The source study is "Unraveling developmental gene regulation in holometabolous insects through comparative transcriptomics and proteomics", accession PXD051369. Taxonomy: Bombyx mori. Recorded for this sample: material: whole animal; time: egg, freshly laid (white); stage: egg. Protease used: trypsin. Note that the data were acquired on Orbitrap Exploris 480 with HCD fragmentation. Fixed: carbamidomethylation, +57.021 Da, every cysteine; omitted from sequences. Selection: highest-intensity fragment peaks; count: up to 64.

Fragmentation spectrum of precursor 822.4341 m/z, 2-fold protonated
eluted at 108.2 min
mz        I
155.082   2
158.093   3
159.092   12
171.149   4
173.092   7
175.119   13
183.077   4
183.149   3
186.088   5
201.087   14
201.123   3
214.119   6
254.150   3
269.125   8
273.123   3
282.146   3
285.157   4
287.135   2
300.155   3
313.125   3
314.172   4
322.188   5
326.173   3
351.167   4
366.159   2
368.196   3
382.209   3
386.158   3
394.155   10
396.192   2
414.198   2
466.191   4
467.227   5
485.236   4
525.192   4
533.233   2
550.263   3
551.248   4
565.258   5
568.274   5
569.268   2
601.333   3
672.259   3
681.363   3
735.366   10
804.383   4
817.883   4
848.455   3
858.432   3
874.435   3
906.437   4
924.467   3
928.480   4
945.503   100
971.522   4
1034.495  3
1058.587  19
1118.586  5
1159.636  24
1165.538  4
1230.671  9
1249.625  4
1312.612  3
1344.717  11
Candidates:
#1 EAVNATLPIGLVMCR - 0.99
Backbone bonds with an ion: 11 of 14
Taxon: Bombyx mori
Annotation:
m/z 945.503: y8
m/z 1159.636: y10
m/z 1058.587: y9
m/z 201.087: b2
m/z 175.119: y1
m/z 1344.717: y12
m/z 735.366: y6
m/z 1230.671: y11
m/z 269.125: internal-NAT-H2O
m/z 173.092: a2
m/z 214.119: internal-VN
m/z 565.258: y4
m/z 186.088: internal-NA
m/z 568.274: b6-H2O
m/z 467.227: b5-H2O
m/z 466.191: y3
m/z 928.480: y8-NH3
m/z 285.157: internal-AVN
m/z 485.236: b5
m/z 183.077: b2-H2O
m/z 848.455: y7
m/z 158.093: y1-NH3
m/z 282.146: b3-H2O
m/z 300.155: b3
m/z 681.363: b7-H2O
m/z 396.192: b4-H2O
m/z 414.198: b4
m/z 287.135: internal-NAT